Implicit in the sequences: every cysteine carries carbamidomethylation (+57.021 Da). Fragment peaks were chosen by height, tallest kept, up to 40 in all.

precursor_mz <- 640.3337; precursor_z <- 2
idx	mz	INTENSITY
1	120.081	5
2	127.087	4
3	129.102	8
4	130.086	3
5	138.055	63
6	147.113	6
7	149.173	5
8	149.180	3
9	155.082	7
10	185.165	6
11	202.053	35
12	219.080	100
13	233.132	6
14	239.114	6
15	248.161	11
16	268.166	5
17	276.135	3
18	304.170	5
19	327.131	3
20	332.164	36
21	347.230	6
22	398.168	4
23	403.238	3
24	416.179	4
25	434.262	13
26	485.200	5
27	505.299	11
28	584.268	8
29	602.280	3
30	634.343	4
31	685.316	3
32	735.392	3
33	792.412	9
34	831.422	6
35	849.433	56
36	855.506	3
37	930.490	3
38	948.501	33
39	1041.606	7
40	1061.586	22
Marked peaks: 147.113 = y1+; 248.161 = y2+; 347.230 = y3+; 434.262 = y4+; 505.299 = y5+; 634.343 = y6+; 735.392 = y7+; 792.412 = y8+; 849.433 = y9+; 948.501 = y10+; 1061.586 = y11+; 219.080 = b2+; 332.164 = b3+; 129.102 = y1-H2O+; 130.086 = y1-NH3+; 831.422 = y9-H2O+; 930.490 = y10-H2O+; 155.082 = b2-CH4SO+; 268.166 = b3-CH4SO+; 304.170 = a3+
Peptide candidates:
#1 AM[Oxidation]IVGGTEASVTK	confident
Chemical formula: C53H94N14O20S | Monoisotopic mass: 1278.6490 Da | Precursor mass error: +3.0 ppm | Bond coverage: 11 of 12 | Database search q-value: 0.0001 | Neutral mass: 1278.653 Da

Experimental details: The sample comes from Fusobacterium nucleatum subsp. nucleatum ATCC 23726. Experimental condition: strain: ATCC 23726; material: cells; genome: NZ_CP028109.1. The digesting enzyme was trypsin. MS instrument: Orbitrap Fusion | fragmentation: HCD.